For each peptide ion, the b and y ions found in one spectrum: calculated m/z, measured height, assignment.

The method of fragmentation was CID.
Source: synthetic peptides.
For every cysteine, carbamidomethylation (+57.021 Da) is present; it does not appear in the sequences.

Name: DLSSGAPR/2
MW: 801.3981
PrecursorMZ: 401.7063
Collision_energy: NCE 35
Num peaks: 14
175.119 2 y1
229.118 47 b2
244.135 1 y5++
272.172 10 y2
287.651 6 y6++
316.150 17 b3
343.209 5 y3
344.193 1 y7++
460.204 3 b5
487.262 28 y5
531.241 4 b6
574.294 100 y6
628.294 1 b7
687.378 1 y7

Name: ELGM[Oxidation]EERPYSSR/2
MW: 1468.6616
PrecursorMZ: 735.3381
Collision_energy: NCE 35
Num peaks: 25
243.134 1 b2
262.151 2 y2
300.155 1 b3
349.183 5 y3
383.204 24 y6++
431.192 1 b7++
447.191 2 b4
447.725 52 y7++
512.246 8 y4
561.250 1 b9++
576.233 4 b5
609.299 61 y5
614.275 12 y10++
648.282 1 b11++
670.817 100 y11++
705.276 36 b6
765.400 27 y6
861.377 14 b7
894.443 16 y7
958.430 1 b8
1023.485 1 y8
1121.493 2 b9
1208.525 3 b10
1227.542 1 y10
1295.557 6 b11

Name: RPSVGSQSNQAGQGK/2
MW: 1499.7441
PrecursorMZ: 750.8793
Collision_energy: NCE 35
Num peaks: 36
254.161 20 b2
332.193 7 y3
341.193 4 b3
351.680 1 y7++
389.214 52 y4
395.196 2 y8++
400.206 2 b8++
440.262 13 b4
457.228 5 b9++
460.251 44 y5
497.283 11 b5
521.257 14 b10++
556.776 21 b11++
584.315 18 b6
585.286 18 b12++
588.310 9 y6
624.302 4 y13++
649.316 12 b13++
672.829 10 y14++
677.827 34 b14++
702.353 16 y7
712.374 51 b7
789.385 30 y8
799.406 26 b8
913.449 40 b9
917.444 5 y9
1004.476 7 y10
1041.507 78 b10
1061.497 21 y11
1112.544 100 b11
1160.565 3 y12
1169.566 46 b12
1247.597 22 y13
1297.624 67 b13
1344.650 16 y14
1354.646 24 b14